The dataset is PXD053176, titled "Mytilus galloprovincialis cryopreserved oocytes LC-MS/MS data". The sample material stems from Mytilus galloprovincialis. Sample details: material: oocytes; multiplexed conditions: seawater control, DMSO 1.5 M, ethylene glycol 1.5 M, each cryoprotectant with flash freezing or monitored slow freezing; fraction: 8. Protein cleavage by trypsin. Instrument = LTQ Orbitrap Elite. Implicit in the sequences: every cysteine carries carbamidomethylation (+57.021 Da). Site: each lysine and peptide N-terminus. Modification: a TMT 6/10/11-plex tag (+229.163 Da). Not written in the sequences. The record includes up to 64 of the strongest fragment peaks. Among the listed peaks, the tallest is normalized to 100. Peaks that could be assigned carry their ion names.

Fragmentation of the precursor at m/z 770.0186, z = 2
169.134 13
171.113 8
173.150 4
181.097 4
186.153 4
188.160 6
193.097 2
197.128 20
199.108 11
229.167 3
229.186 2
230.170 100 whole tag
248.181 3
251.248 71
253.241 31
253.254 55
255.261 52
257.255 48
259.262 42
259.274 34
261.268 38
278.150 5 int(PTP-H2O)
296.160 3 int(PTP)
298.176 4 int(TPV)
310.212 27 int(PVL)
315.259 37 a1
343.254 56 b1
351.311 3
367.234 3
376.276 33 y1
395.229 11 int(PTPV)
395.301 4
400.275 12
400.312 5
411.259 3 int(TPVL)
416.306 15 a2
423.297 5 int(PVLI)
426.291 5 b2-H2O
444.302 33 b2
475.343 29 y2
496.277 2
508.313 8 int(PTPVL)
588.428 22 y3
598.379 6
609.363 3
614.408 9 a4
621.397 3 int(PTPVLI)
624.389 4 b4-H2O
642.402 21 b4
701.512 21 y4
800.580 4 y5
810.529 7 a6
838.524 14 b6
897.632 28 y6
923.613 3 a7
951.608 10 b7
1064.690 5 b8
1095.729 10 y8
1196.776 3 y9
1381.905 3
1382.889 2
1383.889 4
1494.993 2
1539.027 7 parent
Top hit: LTPTPVLIVK - confident
Modifications: only the fixed ones | Elemental formula: C68[13C]8H133N13[15N]2O17 | Error: +0.9 ppm | Intensity explained: 52% | Backbone bonds with an ion: 8 of 9 | Source protein: Obscurin-RhoGEF (MGAL_10B050380, A0A8B6D3Z8) | Position in protein: 1493-1502 | Organism: Mytilus galloprovincialis | Neutral mass: 1538.023 Da